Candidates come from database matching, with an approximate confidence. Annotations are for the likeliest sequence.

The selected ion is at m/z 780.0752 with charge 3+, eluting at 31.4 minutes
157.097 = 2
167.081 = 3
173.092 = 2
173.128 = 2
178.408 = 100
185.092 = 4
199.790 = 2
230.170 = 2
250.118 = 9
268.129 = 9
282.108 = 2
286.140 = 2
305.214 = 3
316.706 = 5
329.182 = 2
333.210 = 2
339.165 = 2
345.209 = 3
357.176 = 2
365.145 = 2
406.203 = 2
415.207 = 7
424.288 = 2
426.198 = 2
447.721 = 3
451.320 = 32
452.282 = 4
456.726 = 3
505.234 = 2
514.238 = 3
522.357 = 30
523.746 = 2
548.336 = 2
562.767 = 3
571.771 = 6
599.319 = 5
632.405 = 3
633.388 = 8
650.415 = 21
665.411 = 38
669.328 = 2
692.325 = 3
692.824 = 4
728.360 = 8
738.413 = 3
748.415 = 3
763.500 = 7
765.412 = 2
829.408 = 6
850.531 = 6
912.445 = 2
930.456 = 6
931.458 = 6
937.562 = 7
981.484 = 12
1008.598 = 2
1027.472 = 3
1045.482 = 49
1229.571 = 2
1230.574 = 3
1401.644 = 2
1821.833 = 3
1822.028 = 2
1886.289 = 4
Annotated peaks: 451.320 is y1, 522.357 is y2, 650.415 is y3, 763.500 is y4, 850.531 is y5, 937.562 is y6, 1008.598 is y7, 452.282 is b1, 599.319 is b2, 728.360 is b3, 829.408 is b4, 930.456 is b5, 1045.482 is b6, 1229.571 is b8, 1401.644 is b10, 632.405 is y3-H2O, 633.388 is y3-NH3, 765.412 is b4-CH4SO, 912.445 is b5-H2O, 981.484 is b6-CH4SO, 1027.472 is b6-H2O, 424.288 is a1, 157.097 is internal PS-CO, 167.081 is internal PS-H2O, 173.092 is internal TA, 185.092 is internal PS, 268.129 is internal PST-H2O, 286.140 is internal PST, 329.182 is internal SLQ, 357.176 is internal PSTA, 305.214 is whole tag, 931.458 is b5 iso1, 1230.574 is b8 iso1
Sequence: [+304.2071]-FM[+15.9949]ETTDPSTASSLQAK[+304.2071] [very strong]
Molecular formula: C88[13C]14H166N20[15N]4O35S | Precursor mass error: +0.8 ppm | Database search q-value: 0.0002 | Residues the ladder does not order: P7-S8

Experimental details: Organism of origin: Homo sapiens. HCT116 NP-40 lysates treated 30 min with 1 mM metabolite or water, heated 48-58 °C, soluble fraction pooled, SP3 trypsin/LysC digestion, TMTpro labelling, basic RP fractionation (12 fractions), nanoLC-MS/MS on Orbitrap Fusion Lumos, HCD MS2. The sample: strain: HCT116; material: cell lysate; extract: soluble fraction after 48-58 °C heat gradient; multiplexed treatments: water control, O-acetyl-ADP-ribose, ADP-ribose, nicotinamide, NAD, AMP (1 mM each). Protein digestion was performed with trypsin. Data were collected with HCD fragmentation on Orbitrap Fusion Lumos.